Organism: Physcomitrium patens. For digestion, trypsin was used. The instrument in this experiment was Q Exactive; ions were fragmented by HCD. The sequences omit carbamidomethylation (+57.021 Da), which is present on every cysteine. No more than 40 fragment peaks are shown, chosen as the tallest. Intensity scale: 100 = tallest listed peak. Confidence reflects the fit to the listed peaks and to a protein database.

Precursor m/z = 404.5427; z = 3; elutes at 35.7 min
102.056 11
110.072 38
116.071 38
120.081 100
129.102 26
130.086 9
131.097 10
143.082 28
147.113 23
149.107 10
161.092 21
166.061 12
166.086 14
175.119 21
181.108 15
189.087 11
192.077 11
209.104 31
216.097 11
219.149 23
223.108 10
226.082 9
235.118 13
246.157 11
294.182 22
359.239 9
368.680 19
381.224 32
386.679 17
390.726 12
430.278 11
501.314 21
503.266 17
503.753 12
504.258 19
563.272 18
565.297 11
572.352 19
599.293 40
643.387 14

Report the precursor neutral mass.
The value is 1210.606 Da, the product of (m/z − 1.00728) and 3.

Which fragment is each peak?
ion	m/z
y1 +R	175.119
y2 +A	246.157
y3 +I	359.239
y4 +A	430.278
y5 +A	501.314
y6 +A	572.352
y7 +A	643.387
y8^2 +H	390.726
b2 +ST	189.087
y10-18^2	503.266
y10-17^2	503.753
a2	161.092
imm H	110.072

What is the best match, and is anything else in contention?
  STQDHAAAAIAR [very strong]